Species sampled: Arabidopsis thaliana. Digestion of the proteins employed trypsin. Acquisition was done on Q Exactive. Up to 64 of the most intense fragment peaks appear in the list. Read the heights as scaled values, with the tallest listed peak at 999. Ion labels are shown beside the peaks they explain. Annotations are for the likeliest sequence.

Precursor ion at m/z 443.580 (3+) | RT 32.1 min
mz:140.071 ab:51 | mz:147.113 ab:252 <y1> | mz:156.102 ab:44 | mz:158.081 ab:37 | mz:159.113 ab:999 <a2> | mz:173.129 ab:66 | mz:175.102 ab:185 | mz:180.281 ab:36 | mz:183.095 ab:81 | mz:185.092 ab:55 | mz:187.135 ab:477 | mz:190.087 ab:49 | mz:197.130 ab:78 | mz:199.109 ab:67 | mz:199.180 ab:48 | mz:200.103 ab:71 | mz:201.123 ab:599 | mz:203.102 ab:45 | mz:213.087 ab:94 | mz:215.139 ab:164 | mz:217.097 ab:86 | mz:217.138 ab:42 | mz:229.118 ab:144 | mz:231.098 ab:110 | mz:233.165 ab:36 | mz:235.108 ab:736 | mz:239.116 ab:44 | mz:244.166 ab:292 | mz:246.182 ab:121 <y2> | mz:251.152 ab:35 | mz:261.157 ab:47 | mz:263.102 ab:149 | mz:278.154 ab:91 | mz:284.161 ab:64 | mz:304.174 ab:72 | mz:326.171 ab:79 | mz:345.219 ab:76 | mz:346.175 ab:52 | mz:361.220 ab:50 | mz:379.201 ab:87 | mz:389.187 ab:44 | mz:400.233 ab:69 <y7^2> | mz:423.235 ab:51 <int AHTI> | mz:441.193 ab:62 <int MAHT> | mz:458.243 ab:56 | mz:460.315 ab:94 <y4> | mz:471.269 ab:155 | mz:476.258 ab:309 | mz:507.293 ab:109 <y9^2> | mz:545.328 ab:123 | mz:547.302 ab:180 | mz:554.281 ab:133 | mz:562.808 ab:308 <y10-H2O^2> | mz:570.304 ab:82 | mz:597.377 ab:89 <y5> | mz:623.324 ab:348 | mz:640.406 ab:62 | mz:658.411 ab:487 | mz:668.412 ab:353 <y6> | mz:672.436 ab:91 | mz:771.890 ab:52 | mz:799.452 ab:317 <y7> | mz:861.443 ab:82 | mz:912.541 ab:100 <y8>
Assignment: SVETLMAHTIVK
Confidence: secure, 99%
Matched intensity: 30%
Bonds covered: 8 of 11
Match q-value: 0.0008